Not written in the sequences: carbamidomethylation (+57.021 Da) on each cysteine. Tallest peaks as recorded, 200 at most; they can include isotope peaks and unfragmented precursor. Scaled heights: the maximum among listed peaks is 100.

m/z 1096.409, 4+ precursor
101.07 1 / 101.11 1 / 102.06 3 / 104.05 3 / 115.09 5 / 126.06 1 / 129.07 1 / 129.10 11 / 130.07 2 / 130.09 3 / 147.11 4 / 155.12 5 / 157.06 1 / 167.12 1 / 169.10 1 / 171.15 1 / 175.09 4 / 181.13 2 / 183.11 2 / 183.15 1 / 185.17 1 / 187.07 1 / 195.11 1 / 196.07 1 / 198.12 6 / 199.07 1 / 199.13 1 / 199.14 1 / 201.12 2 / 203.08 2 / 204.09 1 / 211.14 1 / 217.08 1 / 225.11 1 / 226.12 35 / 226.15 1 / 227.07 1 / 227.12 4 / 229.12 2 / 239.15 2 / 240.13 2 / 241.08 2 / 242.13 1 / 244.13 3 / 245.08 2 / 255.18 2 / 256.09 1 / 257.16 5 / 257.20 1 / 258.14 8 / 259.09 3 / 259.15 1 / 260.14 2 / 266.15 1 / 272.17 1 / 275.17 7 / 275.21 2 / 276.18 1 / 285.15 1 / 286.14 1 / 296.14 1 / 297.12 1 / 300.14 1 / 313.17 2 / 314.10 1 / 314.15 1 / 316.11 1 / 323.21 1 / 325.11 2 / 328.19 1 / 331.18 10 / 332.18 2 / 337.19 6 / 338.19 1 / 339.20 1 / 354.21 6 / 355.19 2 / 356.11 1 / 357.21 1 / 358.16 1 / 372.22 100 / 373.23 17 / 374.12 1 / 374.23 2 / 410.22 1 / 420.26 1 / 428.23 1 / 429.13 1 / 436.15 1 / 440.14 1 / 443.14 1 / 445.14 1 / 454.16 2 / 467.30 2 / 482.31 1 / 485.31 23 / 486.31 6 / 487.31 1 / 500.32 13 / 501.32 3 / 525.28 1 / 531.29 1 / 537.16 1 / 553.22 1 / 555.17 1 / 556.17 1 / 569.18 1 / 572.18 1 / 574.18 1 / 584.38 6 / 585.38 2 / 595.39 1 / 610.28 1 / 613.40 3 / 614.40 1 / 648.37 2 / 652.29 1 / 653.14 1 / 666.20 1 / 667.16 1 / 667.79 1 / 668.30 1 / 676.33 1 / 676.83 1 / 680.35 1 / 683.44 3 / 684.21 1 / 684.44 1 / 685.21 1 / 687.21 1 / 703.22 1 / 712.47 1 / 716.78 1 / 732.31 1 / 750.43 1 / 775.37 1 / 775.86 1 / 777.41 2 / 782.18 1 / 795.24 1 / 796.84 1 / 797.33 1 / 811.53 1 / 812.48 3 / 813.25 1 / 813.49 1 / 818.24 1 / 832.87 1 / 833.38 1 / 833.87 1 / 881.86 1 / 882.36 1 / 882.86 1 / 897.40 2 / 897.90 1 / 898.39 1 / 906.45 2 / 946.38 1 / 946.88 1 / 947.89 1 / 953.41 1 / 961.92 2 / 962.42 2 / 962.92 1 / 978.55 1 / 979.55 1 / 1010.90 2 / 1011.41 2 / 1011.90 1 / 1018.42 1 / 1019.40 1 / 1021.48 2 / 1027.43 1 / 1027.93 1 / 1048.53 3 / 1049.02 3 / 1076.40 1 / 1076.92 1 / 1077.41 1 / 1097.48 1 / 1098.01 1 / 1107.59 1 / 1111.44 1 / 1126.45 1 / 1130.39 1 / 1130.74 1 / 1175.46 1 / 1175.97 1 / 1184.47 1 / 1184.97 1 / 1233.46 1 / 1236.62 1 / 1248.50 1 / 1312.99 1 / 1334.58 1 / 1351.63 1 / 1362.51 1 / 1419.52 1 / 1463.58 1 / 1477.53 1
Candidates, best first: {"KMAPPPKEVEEDS(ph)EDEEMS(ph)EDEEDDS(ph)S(ph)GEEVVIPQK": "85%"}
Modifications: phosphorylation on S13, phosphorylation on S19, phosphorylation on S26 and phosphorylation on S27
Chemical formula: C166H264N40O86P4S2
Calculated monoisotopic mass: 4381.5906 Da
Protein match: Nucleolin (NCL, P19338)
Protein positions: 16-51
Organism: Homo sapiens
Precursor neutral mass: 4381.607 Da
Residues whose order the peaks leave open: K1-M2, P6-K7, E8-V9, E11-D12, S13-D15, M18-E29
What each peak is: 101.07 (imm Q); 101.11 (a1); 102.06 (imm E); 104.05 (imm M); 129.10 (y1-18); 130.09 (y1-17); 147.11 (y1); 167.12 (int. PP-28); 169.10 (int. AP); 171.15 (int. VV-28); 175.09 (int. MA-28); 183.15 (int. IP-28); 187.07 (int. GE); 195.11 (int. PP); 198.12 (int. PQ-28); 199.13 (int. PQ-28 13C); 199.14 (int. VV); 201.12 (int. EV-28); 203.08 (int. MA); 211.14 (int. IP); 217.08 (int. ED-28); 226.12 (int. PQ); 226.15 (int. PK); 227.07 (int. ED-18); 227.12 (int. PQ 13C); 229.12 (int. EV); 241.08 (int. EE-18); 242.13 (b2-18); 245.08 (int. ED); 257.16 (y2-18); 258.14 (y2-17); 259.09 (int. EE); 259.15 (y2-17 13C); 260.14 (b2); 266.15 (int. APP); 275.17 (y2); 276.18 (y2 13C); 300.14 (int. MAP); 313.17 (b3-18); 314.15 (b3-17); 316.11 (int. GEE); 323.21 (int. PPK); 328.19 (int. EVV); 331.18 (b3); 332.18 (b3 13C); 339.20 (int. IPQ); 354.21 (y3-18); 355.19 (y3-17); 356.11 (int. EED-18); 357.21 (int. KEV); 358.16 (int. EVE); 372.22 (y3); 373.23 (y3 13C); 374.12 (int. EED); 374.23 (y3 13C2); 410.22 (b4-18); 420.26 (int. PPPK); 428.23 (b4); 467.30 (y4-18); 485.31 (y4); 486.31 (y4 13C); 487.31 (y4 13C2); 525.28 (b5); 584.38 (y5); 585.38 (y5 13C); 648.37 (int. PPPKEV); 676.33 (b12^2); 676.83 (b12^2 13C); 683.44 (y6); 750.43 (b7); 775.37 (b14-98^2); 775.86 (b14-98^2 13C); 812.48 (y7); 813.49 (y7 13C); 832.87 (b15-98^2); 833.38 (b15-98^2 13C); 881.86 (b15^2); 882.36 (b15^2 13C); 882.86 (b15^2 13C2); 897.40 (b16-98^2); 897.90 (b16-98^2 13C); 946.38 (b16^2); 946.88 (b16^2 13C); 961.92 (b17-98^2); 962.42 (b17-98^2 13C); 962.92 (b17-98^2 13C2); 978.55 (b9); 979.55 (b9 13C); 1010.90 (b17^2); 1011.41 (b17^2 13C); 1011.90 (b17^2 13C2); 1027.43 (b18-98^2); 1027.93 (b18-98^2 13C); 1107.59 (b10); 1175.46 (b20-98^2); 1419.52 (b24-98^2)

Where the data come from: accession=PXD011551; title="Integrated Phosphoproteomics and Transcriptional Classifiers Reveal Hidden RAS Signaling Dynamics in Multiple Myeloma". The material is from Homo sapiens. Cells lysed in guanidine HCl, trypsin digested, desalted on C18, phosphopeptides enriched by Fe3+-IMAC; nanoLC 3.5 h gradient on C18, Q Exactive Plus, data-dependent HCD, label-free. Recorded for this sample: health: multiple myeloma; strain: AMO-1; extract: phosphopeptide enrichment (Fe3+-IMAC). Proteolytic enzyme: trypsin. Recorded with HCD fragmentation (instrument: Q Exactive Plus).